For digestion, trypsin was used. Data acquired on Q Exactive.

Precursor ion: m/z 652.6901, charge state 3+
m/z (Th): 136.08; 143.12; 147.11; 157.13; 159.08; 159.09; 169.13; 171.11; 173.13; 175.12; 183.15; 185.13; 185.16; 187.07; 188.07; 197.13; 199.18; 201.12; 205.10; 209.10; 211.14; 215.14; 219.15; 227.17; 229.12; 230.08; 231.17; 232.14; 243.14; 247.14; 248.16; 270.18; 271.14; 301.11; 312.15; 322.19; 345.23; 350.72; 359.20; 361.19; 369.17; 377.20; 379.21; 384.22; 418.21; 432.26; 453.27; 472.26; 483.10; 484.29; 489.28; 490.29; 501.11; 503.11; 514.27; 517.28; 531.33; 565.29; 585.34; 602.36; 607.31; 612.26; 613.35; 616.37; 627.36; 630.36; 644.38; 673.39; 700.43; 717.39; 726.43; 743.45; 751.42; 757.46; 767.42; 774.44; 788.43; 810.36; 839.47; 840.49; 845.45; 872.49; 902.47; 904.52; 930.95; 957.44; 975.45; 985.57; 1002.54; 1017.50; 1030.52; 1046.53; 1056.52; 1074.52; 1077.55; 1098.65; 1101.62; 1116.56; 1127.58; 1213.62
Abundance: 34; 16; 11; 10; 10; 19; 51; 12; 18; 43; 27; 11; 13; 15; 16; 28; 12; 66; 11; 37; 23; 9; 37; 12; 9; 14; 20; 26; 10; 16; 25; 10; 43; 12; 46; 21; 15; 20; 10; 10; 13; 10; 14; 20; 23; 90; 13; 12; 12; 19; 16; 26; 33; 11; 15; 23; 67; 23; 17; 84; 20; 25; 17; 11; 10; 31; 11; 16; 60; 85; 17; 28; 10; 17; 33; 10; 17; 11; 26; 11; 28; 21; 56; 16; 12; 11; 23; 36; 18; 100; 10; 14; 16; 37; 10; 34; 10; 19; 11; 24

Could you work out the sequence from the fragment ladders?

From precursor m/z 652.6901 and charge 3+, the neutral mass comes to 1955.048 Da.

Here is the y series, read from the C-terminus and starting from water plus a proton (19.018):
y1 175.12: +156.10 = R
y2 232.14: +57.02 = G
y3 345.23: +113.09 = L/I
y4 432.26: +87.03 = S
y5 531.33: +99.07 = V
y6 602.36: +71.03 = A
y7 717.39: +115.03 = D
y8 788.43: +71.04 = A
y9 845.45: +57.02 = G
y10 902.47: +57.02 = G
y11 1017.50: +115.03 = D
y12 1116.56: +99.06 = V
y13 1213.62: +97.06 = P
The last y ion falls 742.44 short of MH+, which corresponds to residues not identified by this step

b ions read from the N-terminal end; the starting point is a proton (1.007):
b2 247.14: +246.13 = a gap that fits F + V (order open)
b3 361.19: +114.05 = N
b4 418.21: +57.02 = G
b5 517.28: +99.07 = V
b6 630.36: +113.08 = L/I
b7 743.45: +113.09 = L/I
b8 840.49: +97.04 = P

The steps fix <246.13>NGVLLPVDGGADAVSLGR, where a mass stands for residues that they leave open. Each L may be isoleucine.

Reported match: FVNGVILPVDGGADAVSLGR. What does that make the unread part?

Gap 246.13 -> FV (246.137)
Peptide mass: 1955.048 Da (calculated).

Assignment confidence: 99%
Peak annotations: 175.12 y_1+ | 219.15 a_2+ | 230.08 internal-DGG | 232.14 y_2+ | 247.14 b_2+ | 270.18 internal-GVI | 271.14 internal-VNG | 301.11 internal-DGGA | 312.15 internal-PVD | 345.23 y_3+ | 359.20 y_7++ | 361.19 b_3+ | 369.17 internal-PVDG | 384.22 internal-NGVI | 418.21 b_4+ | 432.26 y_4+ | 489.28 a_5+ | 517.28 b_5+ | 531.33 y_5+ | 585.34 y_6-NH3+ | 602.36 y_6+ | 607.31 y_13++ | 630.36 b_6+ | 717.39 y_7+ | 743.45 b_7+ | 788.43 y_8+ | 840.49 b_8+ | 845.45 y_9+ | 902.47 y_10+ | 1017.50 y_11+ | 1116.56 y_12+ | 1213.62 y_13+